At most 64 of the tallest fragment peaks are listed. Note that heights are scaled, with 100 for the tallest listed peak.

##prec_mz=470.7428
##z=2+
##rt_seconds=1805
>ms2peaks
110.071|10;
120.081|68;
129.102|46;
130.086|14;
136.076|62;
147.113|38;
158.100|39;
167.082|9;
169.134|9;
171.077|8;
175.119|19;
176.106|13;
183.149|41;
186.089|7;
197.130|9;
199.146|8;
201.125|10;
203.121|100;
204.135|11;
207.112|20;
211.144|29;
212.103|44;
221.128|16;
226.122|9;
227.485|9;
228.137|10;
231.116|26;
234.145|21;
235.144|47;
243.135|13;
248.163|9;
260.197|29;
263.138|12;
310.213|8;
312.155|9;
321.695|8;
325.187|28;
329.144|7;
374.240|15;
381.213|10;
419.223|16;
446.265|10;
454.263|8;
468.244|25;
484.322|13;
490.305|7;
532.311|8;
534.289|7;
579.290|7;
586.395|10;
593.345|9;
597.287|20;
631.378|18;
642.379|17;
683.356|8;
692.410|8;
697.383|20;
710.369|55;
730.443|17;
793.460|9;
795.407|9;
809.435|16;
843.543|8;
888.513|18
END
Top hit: MVLESFSK
ID confidence: secure, 99%
Alternative assignments: none found
Calculated monoisotopic mass: 939.4736 Da | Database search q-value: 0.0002 | Neutral mass: 939.471 Da | Residues the ladder does not order: none
Explained peaks:
* 147.113 = y1+ +K
* 234.145 = y2+ +S
* 381.213 = y3+ +F
* 468.244 = y4+ +S
* 597.287 = y5+ +E
* 710.369 = y6+ +L
* 809.435 = y7+ +V
* 231.116 = b2+ +MV
* 129.102 = y1-H2O+
* 130.086 = y1-NH3+
* 203.121 = a2+
* 120.081 = imm(F)

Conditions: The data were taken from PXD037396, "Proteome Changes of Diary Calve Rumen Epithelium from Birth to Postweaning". The sample was taken from Bos taurus. Experimental condition: strain: Holstein; material: rumen epithelium. Proteolytic enzyme: trypsin. Fragmentation was carried out by HCD, with Q Exactive HF as the instrument.